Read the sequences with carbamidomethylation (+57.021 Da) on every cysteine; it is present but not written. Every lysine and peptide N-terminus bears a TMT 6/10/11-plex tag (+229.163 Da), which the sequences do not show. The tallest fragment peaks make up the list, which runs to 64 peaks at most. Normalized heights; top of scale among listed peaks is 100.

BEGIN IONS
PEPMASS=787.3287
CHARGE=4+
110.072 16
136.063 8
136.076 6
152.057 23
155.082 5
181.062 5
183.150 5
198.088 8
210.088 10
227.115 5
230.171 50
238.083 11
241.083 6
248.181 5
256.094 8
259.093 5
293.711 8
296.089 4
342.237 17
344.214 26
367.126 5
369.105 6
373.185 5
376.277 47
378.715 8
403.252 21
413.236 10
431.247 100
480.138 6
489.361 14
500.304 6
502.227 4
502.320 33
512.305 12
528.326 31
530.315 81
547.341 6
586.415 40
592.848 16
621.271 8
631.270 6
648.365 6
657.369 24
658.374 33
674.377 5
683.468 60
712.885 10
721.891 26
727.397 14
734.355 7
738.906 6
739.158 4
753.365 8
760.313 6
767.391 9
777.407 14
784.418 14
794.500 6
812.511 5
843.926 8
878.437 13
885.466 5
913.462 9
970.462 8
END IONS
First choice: NSVQS(+79.97)GES(+79.97)DS(+79.97)DEEEESREPPIK, very high, 98%
Modifications: phosphorylation on S5, phosphorylation on S8 and phosphorylation on S10 | Chemical formula: C113[13C]8H197N30[15N]2O59P3 | Error: +1.2 ppm | Cleavages seen: 14 of 21 | Observed mass: 3145.286 Da | Residues the ladder does not order: S5-S10, D11-E12, S16-R17
Fragment annotation: whole tag = 230.171, internal-EE-H2O = 241.083, internal-EE = 259.093, y3++ = 293.711, y4++ = 342.237, b1 = 344.214, internal-ESR = 373.185, y1 = 376.277, a2 = 403.252, b2-H2O = 413.236, b2 = 431.247, y2 = 489.361, internal-EESR = 502.227, a3 = 502.320, b3-H2O = 512.305, y7++ = 528.326, b3 = 530.315, y3 = 586.415, y8++ = 592.848, y9-H2O++ = 648.365, y9++ = 657.369, b4 = 658.374, y4 = 683.468, y10-H2O++ = 712.885, y10++ = 721.891, b5-H3PO4 = 727.397, y11-H2O++ = 777.407, b6-H3PO4 = 784.418, y5-H2O = 794.500, y5 = 812.511, y12++ = 843.926, y13-H3PO4++ = 878.437, b7-H3PO4 = 913.462

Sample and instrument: The sample was prepared from Mus musculus. Conditions of this sample: strain: C57BL/6J; material: pancreatic islets.